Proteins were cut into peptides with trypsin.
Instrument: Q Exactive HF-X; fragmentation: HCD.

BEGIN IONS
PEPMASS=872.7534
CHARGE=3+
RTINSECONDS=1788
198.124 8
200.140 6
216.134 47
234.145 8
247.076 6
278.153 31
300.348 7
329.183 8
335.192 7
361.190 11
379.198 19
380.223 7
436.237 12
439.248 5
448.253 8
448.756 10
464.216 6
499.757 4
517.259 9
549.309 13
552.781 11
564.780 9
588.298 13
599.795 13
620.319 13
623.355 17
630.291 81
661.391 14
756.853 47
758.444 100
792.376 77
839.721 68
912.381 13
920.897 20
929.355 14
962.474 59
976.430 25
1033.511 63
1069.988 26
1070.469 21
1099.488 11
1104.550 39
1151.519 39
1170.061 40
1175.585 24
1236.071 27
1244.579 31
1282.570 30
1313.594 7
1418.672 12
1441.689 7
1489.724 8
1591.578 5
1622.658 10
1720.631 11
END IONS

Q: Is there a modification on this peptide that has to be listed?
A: No, none to report.

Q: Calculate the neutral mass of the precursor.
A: With 1.00728 as the proton mass, (m/z − 1.00728) × 3 = 2615.238 Da.

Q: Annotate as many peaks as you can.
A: 200.140 is b2+ | 278.153 is y2+ | 329.183 is b3+ | 464.216 is y4+ | 499.757 is b8++ | 517.259 is y10++ | 552.781 is y11++ | 588.298 is y12++ | 599.795 is b10++ | 620.319 is y5+ | 756.853 is b14++ | 792.376 is b15++ | 962.474 is y9+ | 1033.511 is y10+ | 1104.550 is y11+ | 1170.061 is b23++ | 1175.585 is y12+ | 1236.071 is y24-NH3++ | 1244.579 is y24++ | 1418.672 is y15+ | 1489.724 is y16+

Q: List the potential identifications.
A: KAEQQQREEAGGEAAAAAAERGEMK
Confidence: confident, 99%
Also possible: none

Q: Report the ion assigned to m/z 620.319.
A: For m/z 620.319, the assignment is y5+: the last 5 residues (RGEMK), charge 1+.

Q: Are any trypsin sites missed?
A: 3, located after K1, R7 and R21.